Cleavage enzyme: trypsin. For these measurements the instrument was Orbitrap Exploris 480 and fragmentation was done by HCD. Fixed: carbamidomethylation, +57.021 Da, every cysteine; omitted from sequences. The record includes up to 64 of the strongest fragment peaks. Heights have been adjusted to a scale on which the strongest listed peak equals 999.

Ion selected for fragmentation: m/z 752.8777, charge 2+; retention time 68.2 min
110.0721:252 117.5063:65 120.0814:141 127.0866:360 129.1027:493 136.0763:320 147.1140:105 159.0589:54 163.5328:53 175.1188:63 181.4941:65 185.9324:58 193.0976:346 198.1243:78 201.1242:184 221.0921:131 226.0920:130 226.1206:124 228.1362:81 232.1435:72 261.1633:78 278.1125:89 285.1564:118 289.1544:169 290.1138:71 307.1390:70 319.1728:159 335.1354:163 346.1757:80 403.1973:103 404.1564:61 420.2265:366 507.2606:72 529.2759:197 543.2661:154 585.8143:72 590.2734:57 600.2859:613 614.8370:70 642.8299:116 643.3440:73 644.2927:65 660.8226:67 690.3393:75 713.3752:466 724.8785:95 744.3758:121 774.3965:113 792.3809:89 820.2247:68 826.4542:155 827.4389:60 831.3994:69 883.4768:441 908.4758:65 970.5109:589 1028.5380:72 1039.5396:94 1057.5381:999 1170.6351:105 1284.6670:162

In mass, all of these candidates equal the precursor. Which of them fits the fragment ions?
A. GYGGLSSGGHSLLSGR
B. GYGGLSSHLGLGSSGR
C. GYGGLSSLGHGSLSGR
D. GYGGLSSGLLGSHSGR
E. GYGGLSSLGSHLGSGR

D.

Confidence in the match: high, 99%
Fragment annotation:
110.07 → H immonium
136.08 → Y immonium
175.12 → y1+
193.10 → a2+
201.12 → internal-LS
221.09 → b2+
228.14 → internal-GGL
232.14 → y2+
278.11 → b3+
307.14 → a4+
319.17 → y3+
335.14 → b4+
529.28 → y11++
543.27 → y5+
585.81 → y12++
600.29 → y6+
642.83 → y14++
713.38 → y7+
744.38 → precursor-NH3++
792.38 → b9+
826.45 → y8+
883.48 → y9+
970.51 → y10+
1039.54 → y11-H2O+
1057.54 → y11+
1170.64 → y12+
1284.67 → y14+